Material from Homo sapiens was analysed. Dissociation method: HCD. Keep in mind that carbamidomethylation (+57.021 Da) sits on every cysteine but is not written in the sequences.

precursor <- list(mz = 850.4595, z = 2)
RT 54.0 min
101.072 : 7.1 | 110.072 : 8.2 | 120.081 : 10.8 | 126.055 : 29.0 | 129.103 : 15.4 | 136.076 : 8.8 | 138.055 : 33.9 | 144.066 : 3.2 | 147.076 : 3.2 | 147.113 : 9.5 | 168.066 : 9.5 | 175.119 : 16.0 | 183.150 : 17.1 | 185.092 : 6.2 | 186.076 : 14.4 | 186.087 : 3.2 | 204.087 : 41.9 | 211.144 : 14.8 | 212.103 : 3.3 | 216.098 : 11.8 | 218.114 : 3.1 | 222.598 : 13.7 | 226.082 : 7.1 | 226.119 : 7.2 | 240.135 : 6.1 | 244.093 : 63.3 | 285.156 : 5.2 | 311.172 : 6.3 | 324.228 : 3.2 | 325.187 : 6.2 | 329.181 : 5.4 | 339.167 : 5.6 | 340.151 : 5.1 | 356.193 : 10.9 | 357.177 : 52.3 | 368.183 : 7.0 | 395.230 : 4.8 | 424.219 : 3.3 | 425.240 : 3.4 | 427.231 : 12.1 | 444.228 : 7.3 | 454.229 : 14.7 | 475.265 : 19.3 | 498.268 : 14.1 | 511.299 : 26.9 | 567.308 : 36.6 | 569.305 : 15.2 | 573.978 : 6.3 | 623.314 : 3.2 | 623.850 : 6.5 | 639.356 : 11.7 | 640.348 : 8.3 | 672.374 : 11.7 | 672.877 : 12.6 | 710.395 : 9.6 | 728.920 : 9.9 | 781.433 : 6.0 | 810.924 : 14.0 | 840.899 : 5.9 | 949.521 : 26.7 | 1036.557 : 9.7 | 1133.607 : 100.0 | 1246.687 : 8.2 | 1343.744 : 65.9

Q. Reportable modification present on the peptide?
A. No modifications to list.

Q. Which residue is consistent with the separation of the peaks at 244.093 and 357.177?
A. The spacing of 113.084 matches leucine or isoleucine (L/I), whose residue mass is 113.084.

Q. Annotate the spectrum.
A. [(175.119, "y1 +R"), (511.299, "y5"), (639.356, "y7 +GA"), (710.395, "y8 +A"), (781.433, "y9 +A"), (949.521, "y11 +PA"), (475.265, "y11(2+)"), (1036.557, "y12 +S"), (1133.607, "y13 +P"), (1246.687, "y14 +L"), (623.850, "y14(2+)"), (1343.744, "y15 +P"), (672.374, "y15(2+)"), (728.920, "y16(2+) +L"), (244.093, "b2 +NE"), (357.177, "b3 +L"), (454.229, "b4 +P"), (226.082, "b2-H2O"), (339.167, "b3-H2O"), (340.151, "b3-NH3"), (216.098, "a2"), (329.181, "a3"), (183.150, "int. LP-CO"), (185.092, "int. PS"), (211.144, "int. LP"), (226.119, "int. GAP"), (240.135, "int. PAA"), (311.172, "int. PAAA"), (324.228, "int. LPL"), (395.230, "int. PLPS"), (424.219, "int. PSPAA"), (672.877, "y15(2+) M+1")]

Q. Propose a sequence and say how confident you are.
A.
1. NELPLPSPAAAGAPPAAR (confident)

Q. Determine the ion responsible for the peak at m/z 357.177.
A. The signal at m/z 357.177 corresponds to b3, namely the first 3 residues (NEL), charge 1+.